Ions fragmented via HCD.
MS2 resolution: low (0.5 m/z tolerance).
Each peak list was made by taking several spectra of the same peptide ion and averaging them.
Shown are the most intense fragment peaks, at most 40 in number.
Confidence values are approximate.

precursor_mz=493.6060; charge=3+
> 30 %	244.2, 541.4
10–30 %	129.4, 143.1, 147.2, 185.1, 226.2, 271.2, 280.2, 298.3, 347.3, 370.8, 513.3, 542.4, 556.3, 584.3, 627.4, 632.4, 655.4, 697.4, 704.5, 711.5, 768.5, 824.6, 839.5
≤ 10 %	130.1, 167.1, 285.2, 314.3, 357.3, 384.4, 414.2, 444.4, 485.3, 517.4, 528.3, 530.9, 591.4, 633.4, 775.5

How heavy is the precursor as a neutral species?
Taking the proton mass 1.00728 off the m/z and then multiplying by 3 gives 1477.796 Da.

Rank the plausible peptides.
{"AAEM[+15.9949]HVIAVPSIPK": "99%"}

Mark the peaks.
mz,ion
244.2,y2
541.4,y5
839.5,b8
655.4,b6
768.5,b7
226.2,y2-H2O
147.2,y1
556.3,b5
271.2,y5^2
143.1,b2
824.6,y8
711.5,y7
347.3,y7-H2O^2
542.4,y5 M+1
627.4,a6
704.5,y13^2
357.3,y3
528.3,a5
530.9,y10^2
444.4,y4
130.1,y1-NH3

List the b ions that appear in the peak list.
b2, b5, b6, b7 and b8.

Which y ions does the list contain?
y1, y2, y3, y4, y5, y7, y8, y10 and y13.

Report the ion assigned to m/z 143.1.
m/z 143.1 = b2; the first 2 residues (AA), charge 1+.